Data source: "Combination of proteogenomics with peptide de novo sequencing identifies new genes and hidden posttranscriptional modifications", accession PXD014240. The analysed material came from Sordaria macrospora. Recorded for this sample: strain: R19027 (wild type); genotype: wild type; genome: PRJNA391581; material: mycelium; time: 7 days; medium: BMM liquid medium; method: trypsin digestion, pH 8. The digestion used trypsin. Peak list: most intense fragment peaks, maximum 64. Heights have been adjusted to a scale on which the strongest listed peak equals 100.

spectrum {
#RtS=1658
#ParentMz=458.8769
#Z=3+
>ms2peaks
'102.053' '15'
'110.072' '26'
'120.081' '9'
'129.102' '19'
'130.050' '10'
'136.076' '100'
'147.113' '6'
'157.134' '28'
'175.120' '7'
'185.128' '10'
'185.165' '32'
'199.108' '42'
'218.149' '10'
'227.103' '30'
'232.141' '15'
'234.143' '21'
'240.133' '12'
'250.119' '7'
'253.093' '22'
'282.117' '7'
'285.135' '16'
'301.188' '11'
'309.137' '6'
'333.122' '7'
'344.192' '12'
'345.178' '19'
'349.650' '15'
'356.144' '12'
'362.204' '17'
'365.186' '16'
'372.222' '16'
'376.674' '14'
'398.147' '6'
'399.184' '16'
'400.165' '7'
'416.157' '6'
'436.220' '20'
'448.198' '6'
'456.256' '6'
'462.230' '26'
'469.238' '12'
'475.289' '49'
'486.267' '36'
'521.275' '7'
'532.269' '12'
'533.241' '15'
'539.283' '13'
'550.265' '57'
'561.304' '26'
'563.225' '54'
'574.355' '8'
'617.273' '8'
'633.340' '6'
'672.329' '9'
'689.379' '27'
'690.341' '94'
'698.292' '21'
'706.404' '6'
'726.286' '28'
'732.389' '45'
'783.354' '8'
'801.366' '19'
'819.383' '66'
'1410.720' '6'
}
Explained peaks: y1 +K 147.11; y2 +A 218.15; y3 +M[Oxidation] 365.19; y4 +A 436.22; y5 +N 550.27; b3 +YFH 448.20; b4 +D 563.23; b4 2+ 282.12; b5 +Y 726.29; y1-H2O 129.10; y3-CH4SO 301.19; y4-CH4SO 372.22; y5-CH4SO 486.27; y5-NH3 533.24; a5 698.29; int(NAM[Oxidation]) 333.12; int(HDY) 416.16; immonium H 110.07; immonium F 120.08; immonium Y 136.08
Rank 1: YFHDYVNAM[Oxidation]AK (confidence 99%)
Calculated monoisotopic mass: 1373.6074 Da
Error: +1.1 ppm
Bond coverage: 8 of 10
From protein: beta-glucosidase (SMACR_02293, A0A8S8ZHS7)
Location: 402-412
Organism: Sordaria macrospora
Residues the ladder does not order: Y1-H3
Probably mixed in: EKEGLEDVIQSK, charge 3, m/z 458.91; its peaks: y2 234.14; y3 362.20; y4 475.29; y5 574.36; y6 689.38; b7 801.37